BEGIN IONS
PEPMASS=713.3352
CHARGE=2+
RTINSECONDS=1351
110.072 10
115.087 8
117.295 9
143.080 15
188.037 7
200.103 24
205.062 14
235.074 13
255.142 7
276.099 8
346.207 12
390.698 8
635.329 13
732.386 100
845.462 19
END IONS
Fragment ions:
732.386 → y8
200.103 → b3
845.462 → y9
143.080 → b2
205.062 → int(GM[Oxidation])
235.074 → int(M[Oxidation]S)
635.329 → y7
346.207 → y4
276.099 → int(AGM[Oxidation])
115.087 → a2
Candidate sequences: {"AAGM[Oxidation]SM[Oxidation]IPTSTGAAK": "high, 90%"}
Modified residues: oxidation on M4 and oxidation on M6 | Monoisotopic mass: 1424.6640 Da | Mass error: -5.7 ppm | Matched intensity: 85% | Backbone bonds with an ion: 6 of 14 | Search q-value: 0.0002 | Precursor neutral mass: 1424.656 Da

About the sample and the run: In terms of species, the sample is from Nitrospira moscoviensis. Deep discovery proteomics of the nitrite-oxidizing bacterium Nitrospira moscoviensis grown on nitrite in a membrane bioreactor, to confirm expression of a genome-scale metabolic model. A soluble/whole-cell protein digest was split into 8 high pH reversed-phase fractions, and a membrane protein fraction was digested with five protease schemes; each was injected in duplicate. Experimental condition: run type: fraction series; strain: M-1; genome: NZ_CP011801.1; material: cells; medium: NOB mineral salts medium with nitrite; setting: membrane bioreactor, steady state; extract: soluble protein fraction, high pH reversed-phase fractionated; fraction: high pH fraction 5. enzyme=trypsin. Measurements were performed with Q Exactive as the instrument.